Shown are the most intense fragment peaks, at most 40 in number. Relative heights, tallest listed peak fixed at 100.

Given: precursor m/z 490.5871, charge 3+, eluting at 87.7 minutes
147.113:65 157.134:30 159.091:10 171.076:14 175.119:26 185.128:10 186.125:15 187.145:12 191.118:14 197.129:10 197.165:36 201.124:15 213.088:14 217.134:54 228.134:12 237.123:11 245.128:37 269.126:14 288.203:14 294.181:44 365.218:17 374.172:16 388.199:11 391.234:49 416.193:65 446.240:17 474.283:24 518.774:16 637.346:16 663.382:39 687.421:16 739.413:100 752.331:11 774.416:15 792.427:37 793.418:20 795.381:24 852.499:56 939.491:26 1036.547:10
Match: QSAFPFESGKPFK
Confidence: 0.99
PTMs: none
Formula: C70H100N16O19
Monoisotopic mass: 1468.7351 Da
Precursor error: +3.0 ppm
Matched intensity: 39%
Cleavages seen: 7 of 12
Order not shown by the fragments: Q1-F4, S8-K10
Fragment ions:
  416.193 b4-H2O
  147.113 y1
  391.234 y3
  294.181 y2
  663.382 y6
  792.427 y7
  939.491 y8
  518.774 y9++
  374.172 internal PFE
  774.416 y7-H2O
  269.126 b3-H2O
  388.199 y7-NH3++
  1036.547 y9
Further peaks fit a co-eluting peptide: KIGGIFAFK, 2+, precursor 490.80. Ions: y3 365.218, b7 687.421, y7 739.413, y8 852.499

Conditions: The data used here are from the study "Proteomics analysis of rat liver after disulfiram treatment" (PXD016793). Origin (species): Rattus norvegicus. Enzymatic digestion was performed using trypsin. MS/MS on Q Exactive, fragmentation by HCD.